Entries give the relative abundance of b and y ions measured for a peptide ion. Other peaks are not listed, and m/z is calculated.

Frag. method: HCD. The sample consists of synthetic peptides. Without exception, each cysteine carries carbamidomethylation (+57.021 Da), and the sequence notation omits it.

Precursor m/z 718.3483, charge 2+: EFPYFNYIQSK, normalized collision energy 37
147.1128 140 y1;
234.1448 420 y2;
277.1183 210 b2;
362.2034 589 y3;
374.1711 30 b3;
475.2875 450 y4;
580.2928 150 y9(2+);
638.3508 340 y5;
684.3028 30 b5;
752.3937 500 y6;
899.4622 999 y7;
1062.5255 539 y8;
1159.5782 240 y9

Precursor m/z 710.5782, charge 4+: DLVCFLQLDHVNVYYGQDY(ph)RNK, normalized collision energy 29
147.1128 30 y1;
229.1183 829 b2;
261.1557 30 y2;
328.1867 160 b3;
330.6469 30 y4(2+);
417.2568 30 y3;
480.7004 130 y7(2+);
562.2321 140 y8(2+);
579.2578 30 y13(3+);
617.6001 40 y14(3+);
635.2858 30 b5;
643.7637 100 y9(2+);
655.2948 50 y15(3+);
660.2865 50 y4;
693.2979 40 y10(2+);
697.9810 60 y16(3+);
735.6757 270 y17(3+);
750.3194 80 y11(2+);
775.3134 50 y5;
784.6985 410 y18(3+);
799.8536 60 y12(2+);
838.0421 999 y19(3+);
868.3831 140 y13(2+);
871.0648 330 y20(3+);
925.8965 150 y14(2+);
960.3935 160 y7;
982.4385 200 y15(2+);
989.5125 40 b8;
1046.4679 80 y16(2+);
1103.0099 190 y17(2+);
1104.5394 60 b9;
1123.4568 140 y8;
1176.5441 130 y18(2+);
1286.5201 60 y9

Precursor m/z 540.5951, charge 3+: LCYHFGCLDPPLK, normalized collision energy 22
147.1128 34 y1;
274.1220 207 b2;
361.1600 34 b5(2+);
454.3024 999 y4;
469.6860 86 b7(2+);
523.7706 52 y9(2+);
526.2280 34 b8(2+);
569.3293 121 y5;
574.2442 69 b4;
583.7415 775 b9(2+);
592.3000 34 y10(2+);
673.8317 534 y11(2+);
682.4134 52 y6;
753.8470 534 y12(2+);
899.4655 52 y8;
938.3647 69 b7;
1046.5339 34 y9